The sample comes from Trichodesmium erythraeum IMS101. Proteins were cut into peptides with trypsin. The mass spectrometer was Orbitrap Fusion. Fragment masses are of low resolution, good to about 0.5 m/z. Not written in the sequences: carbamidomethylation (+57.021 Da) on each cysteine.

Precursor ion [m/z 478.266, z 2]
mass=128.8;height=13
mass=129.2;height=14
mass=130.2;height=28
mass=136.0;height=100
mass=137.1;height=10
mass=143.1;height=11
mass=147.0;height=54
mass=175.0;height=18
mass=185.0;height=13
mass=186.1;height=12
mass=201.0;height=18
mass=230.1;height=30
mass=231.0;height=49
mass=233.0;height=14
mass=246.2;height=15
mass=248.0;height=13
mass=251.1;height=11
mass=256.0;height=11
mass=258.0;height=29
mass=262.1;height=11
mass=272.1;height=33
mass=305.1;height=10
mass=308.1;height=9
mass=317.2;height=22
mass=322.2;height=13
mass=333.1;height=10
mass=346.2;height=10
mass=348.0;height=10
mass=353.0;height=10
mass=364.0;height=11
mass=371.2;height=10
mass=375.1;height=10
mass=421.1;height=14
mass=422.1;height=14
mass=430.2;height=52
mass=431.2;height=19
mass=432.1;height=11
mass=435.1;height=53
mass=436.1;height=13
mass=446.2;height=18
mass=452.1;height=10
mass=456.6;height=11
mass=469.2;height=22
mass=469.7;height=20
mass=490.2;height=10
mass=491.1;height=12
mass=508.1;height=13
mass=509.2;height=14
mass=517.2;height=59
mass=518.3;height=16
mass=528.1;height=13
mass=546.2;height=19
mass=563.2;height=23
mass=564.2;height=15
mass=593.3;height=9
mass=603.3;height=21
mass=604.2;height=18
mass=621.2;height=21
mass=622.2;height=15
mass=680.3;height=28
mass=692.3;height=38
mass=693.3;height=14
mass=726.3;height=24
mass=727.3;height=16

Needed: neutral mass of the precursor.
954.517 Da, where the mass equals 2 times (m/z − 1.00728).

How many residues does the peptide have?
8 residues.

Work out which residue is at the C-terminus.
Lysine [K].

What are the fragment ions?
y1 +K	147.0
y2 +V	246.2
y3 +A	317.2
y4 +L	430.2
y5 +S	517.2
y6 +Y	680.3
b2-18	258.0
b3-18	421.1
b3-17	422.1
b4-18	508.1
b4-17	509.2
b5-18	621.2
b6-18	692.3
a2	248.0
precursor-18^2+	469.2
imm. Y	136.0
y4 M+1	431.2
y5 M+1	518.3

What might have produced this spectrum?
- QFYSLAVK	high

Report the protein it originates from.
Creatininase (Tery_2901, Q110K5), residues 228 to 235.